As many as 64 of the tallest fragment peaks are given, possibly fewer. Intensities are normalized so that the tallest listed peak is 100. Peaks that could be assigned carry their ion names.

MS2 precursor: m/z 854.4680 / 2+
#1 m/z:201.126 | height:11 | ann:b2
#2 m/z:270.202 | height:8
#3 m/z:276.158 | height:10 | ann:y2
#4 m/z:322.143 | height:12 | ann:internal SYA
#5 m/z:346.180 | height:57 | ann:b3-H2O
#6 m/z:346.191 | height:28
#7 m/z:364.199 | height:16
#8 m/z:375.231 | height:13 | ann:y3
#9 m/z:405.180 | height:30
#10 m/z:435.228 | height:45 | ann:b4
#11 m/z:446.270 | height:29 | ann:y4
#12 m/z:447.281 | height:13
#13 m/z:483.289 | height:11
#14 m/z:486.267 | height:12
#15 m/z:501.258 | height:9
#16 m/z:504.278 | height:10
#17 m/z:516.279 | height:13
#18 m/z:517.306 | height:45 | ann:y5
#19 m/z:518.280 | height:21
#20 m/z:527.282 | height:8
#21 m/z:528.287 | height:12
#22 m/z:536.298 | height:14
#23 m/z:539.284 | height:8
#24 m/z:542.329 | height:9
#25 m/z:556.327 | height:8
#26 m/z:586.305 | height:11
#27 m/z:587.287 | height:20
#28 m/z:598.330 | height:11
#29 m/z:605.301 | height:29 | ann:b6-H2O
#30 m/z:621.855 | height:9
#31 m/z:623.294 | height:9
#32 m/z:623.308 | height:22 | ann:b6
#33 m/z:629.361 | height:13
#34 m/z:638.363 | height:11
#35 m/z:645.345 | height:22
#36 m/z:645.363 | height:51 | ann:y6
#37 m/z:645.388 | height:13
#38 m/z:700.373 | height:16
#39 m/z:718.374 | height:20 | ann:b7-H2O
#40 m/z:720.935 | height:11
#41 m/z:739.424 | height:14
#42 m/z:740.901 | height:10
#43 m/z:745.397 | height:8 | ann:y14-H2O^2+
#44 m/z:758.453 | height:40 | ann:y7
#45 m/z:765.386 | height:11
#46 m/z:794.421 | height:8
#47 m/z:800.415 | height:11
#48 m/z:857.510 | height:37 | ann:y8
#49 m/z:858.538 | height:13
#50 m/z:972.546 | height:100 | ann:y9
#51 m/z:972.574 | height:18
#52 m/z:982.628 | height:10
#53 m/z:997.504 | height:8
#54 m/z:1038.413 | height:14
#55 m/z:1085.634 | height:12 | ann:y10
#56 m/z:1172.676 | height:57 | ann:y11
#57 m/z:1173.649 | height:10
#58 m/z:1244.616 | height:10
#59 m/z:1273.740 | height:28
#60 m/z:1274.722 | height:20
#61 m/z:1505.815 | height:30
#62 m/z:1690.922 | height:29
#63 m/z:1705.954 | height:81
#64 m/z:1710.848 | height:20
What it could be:
#1 ISYATSLDVLQAAVEK: high, 99%
Modifications: none | Cleavages seen: 12 of 15 | Residues whose order the peaks leave open: I1-S2, Y3-A4, E15-K16

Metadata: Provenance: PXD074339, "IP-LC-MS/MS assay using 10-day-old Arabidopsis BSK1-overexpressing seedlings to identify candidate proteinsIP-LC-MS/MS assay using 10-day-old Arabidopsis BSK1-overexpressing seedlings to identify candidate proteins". The analysed material came from Arabidopsis thaliana. Sample conditions: material: seedlings; time: 10 days; extract: anti-GFP immunoprecipitation. Proteins were cut into peptides with trypsin. Instrument = timsTOF Pro; fragmentation = CID.